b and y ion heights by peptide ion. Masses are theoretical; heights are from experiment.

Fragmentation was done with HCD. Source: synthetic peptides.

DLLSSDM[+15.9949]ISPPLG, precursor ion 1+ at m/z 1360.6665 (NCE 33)
productMz: 978.445 ab: 20 label: b9
productMz: 891.413 ab: 20 label: b8
productMz: 778.329 ab: 70 label: b7
productMz: 631.293 ab: 40 label: b6
productMz: 470.261 ab: 40 label: y5
productMz: 429.234 ab: 30 label: b4
productMz: 383.229 ab: 999 label: y4
productMz: 342.202 ab: 40 label: b3
productMz: 286.176 ab: 140 label: y3
productMz: 229.118 ab: 30 label: b2
productMz: 189.123 ab: 10 label: y2

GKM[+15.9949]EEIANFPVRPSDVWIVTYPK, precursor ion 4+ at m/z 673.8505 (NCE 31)
productMz: 1051.575 ab: 20 label: y18^2+
productMz: 1043.525 ab: 20 label: b18^2+
productMz: 1036.477 ab: 70 label: b9
productMz: 995.033 ab: 40 label: y17^2+
productMz: 986.983 ab: 200 label: b17^2+
productMz: 959.515 ab: 110 label: y16^2+
productMz: 906.508 ab: 150 label: y7
productMz: 902.493 ab: 160 label: y15^2+
productMz: 893.943 ab: 440 label: b16^2+
productMz: 889.408 ab: 180 label: b8
productMz: 849.430 ab: 40 label: b22^3+
productMz: 844.409 ab: 380 label: b15^2+
productMz: 836.426 ab: 50 label: y21^3+
productMz: 828.959 ab: 749 label: y14^2+
productMz: 786.896 ab: 20 label: b14^2+
productMz: 780.433 ab: 60 label: y13^2+
productMz: 775.365 ab: 130 label: b7
productMz: 743.380 ab: 20 label: b13^2+
productMz: 720.429 ab: 579 label: y6
productMz: 704.328 ab: 150 label: b6
productMz: 658.324 ab: 20 label: b17^3+
productMz: 607.345 ab: 939 label: y5
productMz: 591.244 ab: 160 label: b5
productMz: 518.742 ab: 60 label: b9^2+
productMz: 508.277 ab: 470 label: y4
productMz: 462.202 ab: 60 label: b4
productMz: 453.758 ab: 70 label: y7^2+
productMz: 407.229 ab: 250 label: y3
productMz: 360.718 ab: 30 label: y6^2+
productMz: 352.668 ab: 20 label: b6^2+
productMz: 333.159 ab: 60 label: b3
productMz: 304.176 ab: 30 label: y5^2+
productMz: 244.166 ab: 999 label: y2
productMz: 186.124 ab: 120 label: b2
productMz: 167.083 ab: 10 label: b3^2+
productMz: 147.113 ab: 150 label: y1

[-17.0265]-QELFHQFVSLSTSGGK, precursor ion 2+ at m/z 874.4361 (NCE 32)
productMz: 1601.759 ab: 50 label: b15
productMz: 1394.706 ab: 40 label: y13
productMz: 1299.637 ab: 60 label: b11
productMz: 1247.638 ab: 360 label: y12
productMz: 1212.605 ab: 90 label: b10
productMz: 1110.579 ab: 709 label: y11
productMz: 1099.521 ab: 200 label: b9
productMz: 1012.489 ab: 579 label: b8
productMz: 982.520 ab: 999 label: y10
productMz: 913.420 ab: 659 label: b7
productMz: 835.452 ab: 549 label: y9
productMz: 766.352 ab: 989 label: b6
productMz: 754.399 ab: 90 label: y14^2+
productMz: 736.384 ab: 979 label: y8
productMz: 697.857 ab: 170 label: y13^2+
productMz: 649.352 ab: 250 label: y7
productMz: 638.293 ab: 959 label: b5
productMz: 624.323 ab: 869 label: y12^2+
productMz: 606.806 ab: 180 label: b10^2+
productMz: 550.264 ab: 60 label: b9^2+
productMz: 536.267 ab: 849 label: y6
productMz: 501.234 ab: 40 label: b4
productMz: 449.235 ab: 509 label: y5
productMz: 354.166 ab: 290 label: b3
productMz: 348.188 ab: 769 label: y4
productMz: 261.156 ab: 629 label: y3
productMz: 241.082 ab: 20 label: b2
productMz: 204.134 ab: 410 label: y2
productMz: 147.113 ab: 250 label: y1

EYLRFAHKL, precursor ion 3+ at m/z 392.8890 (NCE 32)
productMz: 917.463 ab: 76 label: b7
productMz: 780.404 ab: 106 label: b6
productMz: 771.462 ab: 76 label: y6
productMz: 615.361 ab: 121 label: y5
productMz: 562.298 ab: 61 label: b4
productMz: 524.309 ab: 91 label: y8^2+
productMz: 523.283 ab: 197 label: b8^2+
productMz: 468.293 ab: 166 label: y4
productMz: 442.777 ab: 545 label: y7^2+
productMz: 397.256 ab: 515 label: y3
productMz: 386.235 ab: 726 label: y6^2+
productMz: 260.197 ab: 999 label: y2
productMz: 199.132 ab: 121 label: y3^2+
productMz: 132.102 ab: 227 label: y1

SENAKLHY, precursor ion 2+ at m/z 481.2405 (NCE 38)
productMz: 780.400 ab: 40 label: b7
productMz: 745.399 ab: 190 label: y6
productMz: 643.341 ab: 80 label: b6
productMz: 631.356 ab: 210 label: y5
productMz: 560.319 ab: 220 label: y4
productMz: 437.725 ab: 30 label: y7^2+
productMz: 432.224 ab: 240 label: y3
productMz: 373.203 ab: 80 label: y6^2+
productMz: 331.125 ab: 120 label: b3
productMz: 319.140 ab: 999 label: y2
productMz: 316.182 ab: 40 label: y5^2+
productMz: 217.082 ab: 480 label: b2
productMz: 182.081 ab: 589 label: y1

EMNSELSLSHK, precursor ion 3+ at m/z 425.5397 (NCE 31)
productMz: 900.479 ab: 90 label: y8
productMz: 813.446 ab: 170 label: y7
productMz: 684.404 ab: 529 label: y6
productMz: 591.208 ab: 30 label: b5
productMz: 571.320 ab: 999 label: y5
productMz: 507.764 ab: 140 label: y9^2+
productMz: 484.288 ab: 300 label: y4
productMz: 462.165 ab: 30 label: b4
productMz: 450.743 ab: 190 label: y8^2+
productMz: 375.133 ab: 30 label: b3
productMz: 371.204 ab: 430 label: y3
productMz: 342.706 ab: 120 label: y6^2+
productMz: 286.164 ab: 90 label: y5^2+
productMz: 284.172 ab: 230 label: y2
productMz: 261.090 ab: 30 label: b2
productMz: 242.648 ab: 30 label: y4^2+
productMz: 147.113 ab: 110 label: y1

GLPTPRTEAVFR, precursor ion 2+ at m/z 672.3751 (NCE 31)
productMz: 1169.631 ab: 397 label: b11
productMz: 1022.563 ab: 260 label: b10
productMz: 975.537 ab: 27 label: y8
productMz: 923.495 ab: 68 label: b9
productMz: 852.457 ab: 479 label: b8
productMz: 722.383 ab: 150 label: y6
productMz: 643.864 ab: 96 label: y11^2+
productMz: 622.367 ab: 68 label: b6
productMz: 621.336 ab: 68 label: y5
productMz: 587.322 ab: 575 label: y10^2+
productMz: 511.785 ab: 41 label: b10^2+
productMz: 492.293 ab: 465 label: y4
productMz: 488.272 ab: 274 label: y8^2+
productMz: 426.732 ab: 68 label: b8^2+
productMz: 421.256 ab: 27 label: y3
productMz: 369.213 ab: 55 label: b4
productMz: 322.187 ab: 82 label: y2
productMz: 268.166 ab: 96 label: b3
productMz: 175.119 ab: 999 label: y1
productMz: 171.113 ab: 370 label: b2

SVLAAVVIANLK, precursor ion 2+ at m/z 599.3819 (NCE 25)
productMz: 1051.651 ab: 10 label: b11
productMz: 1011.656 ab: 549 label: y10
productMz: 898.572 ab: 789 label: y9
productMz: 827.535 ab: 969 label: y8
productMz: 824.524 ab: 30 label: b9
productMz: 756.498 ab: 829 label: y7
productMz: 753.487 ab: 50 label: b8
productMz: 657.429 ab: 999 label: y6
productMz: 640.403 ab: 120 label: b7
productMz: 558.361 ab: 460 label: y5
productMz: 541.334 ab: 230 label: b6
productMz: 506.332 ab: 240 label: y10^2+
productMz: 445.277 ab: 310 label: y4
productMz: 442.266 ab: 330 label: b5
productMz: 414.271 ab: 110 label: y8^2+
productMz: 374.240 ab: 270 label: y3
productMz: 371.229 ab: 400 label: b4
productMz: 300.192 ab: 669 label: b3
productMz: 260.197 ab: 40 label: y2
productMz: 187.108 ab: 739 label: b2
productMz: 147.113 ab: 40 label: y1

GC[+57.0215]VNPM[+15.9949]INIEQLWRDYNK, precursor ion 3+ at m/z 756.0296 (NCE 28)
productMz: 1478.739 ab: 11 label: y11
productMz: 1251.612 ab: 34 label: y9
productMz: 1122.569 ab: 22 label: y8
productMz: 1025.015 ab: 225 label: y16^2+
productMz: 994.510 ab: 34 label: y7
productMz: 975.481 ab: 438 label: y15^2+
productMz: 918.459 ab: 999 label: y14^2+
productMz: 881.426 ab: 22 label: y6
productMz: 869.933 ab: 45 label: y13^2+
productMz: 796.415 ab: 45 label: y12^2+
productMz: 739.873 ab: 67 label: y11^2+
productMz: 695.347 ab: 22 label: y5
productMz: 682.852 ab: 11 label: y10^2+
productMz: 626.309 ab: 11 label: y9^2+
productMz: 539.246 ab: 11 label: y4
productMz: 431.171 ab: 101 label: b4
productMz: 424.219 ab: 45 label: y3
productMz: 317.128 ab: 168 label: b3
productMz: 261.156 ab: 34 label: y2
productMz: 218.059 ab: 517 label: b2
productMz: 147.113 ab: 22 label: y1

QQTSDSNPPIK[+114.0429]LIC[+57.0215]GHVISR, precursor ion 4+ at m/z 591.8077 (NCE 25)
productMz: 1068.496 ab: 30 label: b10
productMz: 955.412 ab: 30 label: b9
productMz: 902.996 ab: 20 label: y15^2+
productMz: 859.480 ab: 30 label: y14^2+
productMz: 802.459 ab: 370 label: y13^2+
productMz: 761.306 ab: 60 label: b7
productMz: 753.932 ab: 280 label: y12^2+
productMz: 705.406 ab: 30 label: y11^2+
productMz: 703.369 ab: 350 label: y18^3+
productMz: 669.686 ab: 220 label: y17^3+
productMz: 668.384 ab: 30 label: y6
productMz: 663.999 ab: 70 label: b17^3+
productMz: 648.864 ab: 70 label: y10^2+
productMz: 640.676 ab: 130 label: y16^3+
productMz: 602.333 ab: 130 label: y15^3+
productMz: 573.323 ab: 80 label: y14^3+
productMz: 535.308 ab: 999 label: y13^3+
productMz: 527.795 ab: 110 label: y9^2+
productMz: 502.957 ab: 60 label: y12^3+
productMz: 474.303 ab: 20 label: y4
productMz: 471.253 ab: 40 label: y8^2+
productMz: 432.912 ab: 20 label: y10^3+
productMz: 414.711 ab: 30 label: y7^2+
productMz: 375.235 ab: 20 label: y3
productMz: 358.172 ab: 20 label: b3
productMz: 262.151 ab: 10 label: y2
productMz: 257.124 ab: 60 label: b2
productMz: 175.119 ab: 10 label: y1

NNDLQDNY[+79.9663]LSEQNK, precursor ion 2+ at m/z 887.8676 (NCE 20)
productMz: 1431.615 ab: 130 label: y11
productMz: 1318.531 ab: 470 label: y10
productMz: 1190.473 ab: 999 label: y9
productMz: 1170.446 ab: 190 label: b9
productMz: 1075.446 ab: 200 label: y8
productMz: 830.846 ab: 360 label: y13^2+
productMz: 718.373 ab: 400 label: y6
productMz: 605.289 ab: 719 label: y5
productMz: 585.263 ab: 170 label: b5
productMz: 518.257 ab: 130 label: y4
productMz: 457.204 ab: 519 label: b4
productMz: 389.214 ab: 180 label: y3
productMz: 344.120 ab: 589 label: b3
productMz: 261.156 ab: 160 label: y2
productMz: 229.093 ab: 220 label: b2
productMz: 147.113 ab: 100 label: y1

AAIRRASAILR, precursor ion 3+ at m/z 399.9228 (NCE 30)
productMz: 910.558 ab: 19 label: b9
productMz: 630.393 ab: 166 label: y6
productMz: 563.862 ab: 37 label: y10^2+
productMz: 559.356 ab: 259 label: y5
productMz: 528.343 ab: 37 label: y9^2+
productMz: 512.325 ab: 518 label: b10^2+
productMz: 472.324 ab: 314 label: y4
productMz: 471.801 ab: 19 label: y8^2+
productMz: 455.783 ab: 980 label: b9^2+
productMz: 412.267 ab: 55 label: b4
productMz: 401.287 ab: 370 label: y3
productMz: 399.241 ab: 537 label: b8^2+
productMz: 393.751 ab: 278 label: y7^2+
productMz: 363.722 ab: 92 label: b7^2+
productMz: 320.206 ab: 55 label: b6^2+
productMz: 288.203 ab: 278 label: y2
productMz: 284.688 ab: 407 label: b5^2+
productMz: 201.147 ab: 37 label: y3^2+
productMz: 175.119 ab: 999 label: y1
productMz: 143.081 ab: 314 label: b2